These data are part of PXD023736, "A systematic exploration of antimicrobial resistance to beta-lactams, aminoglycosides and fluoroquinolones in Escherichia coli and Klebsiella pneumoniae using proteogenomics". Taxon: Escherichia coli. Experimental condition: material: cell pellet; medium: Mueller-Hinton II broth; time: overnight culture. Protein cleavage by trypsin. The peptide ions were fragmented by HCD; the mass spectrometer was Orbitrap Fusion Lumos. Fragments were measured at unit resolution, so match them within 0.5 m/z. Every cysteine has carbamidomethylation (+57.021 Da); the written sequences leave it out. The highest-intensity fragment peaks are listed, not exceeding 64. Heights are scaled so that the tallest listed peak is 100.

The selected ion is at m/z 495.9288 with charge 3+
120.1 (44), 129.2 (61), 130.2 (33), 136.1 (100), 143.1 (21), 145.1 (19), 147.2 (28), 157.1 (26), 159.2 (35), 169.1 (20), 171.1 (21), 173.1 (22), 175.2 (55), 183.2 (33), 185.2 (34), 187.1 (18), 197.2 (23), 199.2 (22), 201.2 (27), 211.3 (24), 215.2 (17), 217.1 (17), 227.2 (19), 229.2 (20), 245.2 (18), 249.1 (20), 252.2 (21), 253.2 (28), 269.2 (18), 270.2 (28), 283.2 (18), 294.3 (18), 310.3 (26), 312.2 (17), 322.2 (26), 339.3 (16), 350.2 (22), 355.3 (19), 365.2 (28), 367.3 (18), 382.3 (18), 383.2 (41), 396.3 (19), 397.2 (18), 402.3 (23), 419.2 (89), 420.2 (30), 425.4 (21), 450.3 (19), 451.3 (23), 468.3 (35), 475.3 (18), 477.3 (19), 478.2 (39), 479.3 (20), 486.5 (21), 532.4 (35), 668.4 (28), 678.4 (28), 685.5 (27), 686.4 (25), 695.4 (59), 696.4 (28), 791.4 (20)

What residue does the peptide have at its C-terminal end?
Arginine, written R.

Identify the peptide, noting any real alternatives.
KTGFDEIYLPFR (firm, 99%)

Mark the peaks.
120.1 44 F immonium
129.2 61 unknown
130.2 33 unknown
136.1 100 Y immonium
143.1 21 unknown
145.1 19 unknown
147.2 28 unknown
157.1 26 y1-H2O
159.2 35 unknown
169.1 20 unknown
171.1 21 unknown
173.1 22 unknown
175.2 55 y1
183.2 33 unknown
185.2 34 unknown
187.1 18 unknown
197.2 23 unknown
199.2 22 unknown
201.2 27 unknown
211.3 24 unknown
215.2 17 unknown
217.1 17 unknown
227.2 19 unknown
229.2 20 unknown
245.2 18 unknown
249.1 20 unknown
252.2 21 unknown
253.2 28 unknown
269.2 18 b3-H2O
270.2 28 b3-NH3
283.2 18 unknown
294.3 18 unknown
310.3 26 unknown
312.2 17 unknown
322.2 26 y2
339.3 16 unknown
350.2 22 unknown
355.3 19 unknown
365.2 28 unknown
367.3 18 unknown
382.3 18 unknown
383.2 41 unknown
396.3 19 unknown
397.2 18 unknown
402.3 23 y3-NH3
419.2 89 y3
420.2 30 y3 13C
425.4 21 unknown
450.3 19 unknown
451.3 23 unknown
468.3 35 unknown
475.3 18 unknown
477.3 19 unknown
478.2 39 unknown
479.3 20 unknown
486.5 21 unknown
532.4 35 y4
668.4 28 unknown
678.4 28 b6
685.5 27 unknown
686.4 25 unknown
695.4 59 y5
696.4 28 y5 13C
791.4 20 b7

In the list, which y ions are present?
y1, y2, y3, y4 and y5.

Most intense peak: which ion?
The peak at m/z 136.1 comes from Y immonium, that is, the immonium ion of tyrosine.

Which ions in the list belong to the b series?
b6 and b7.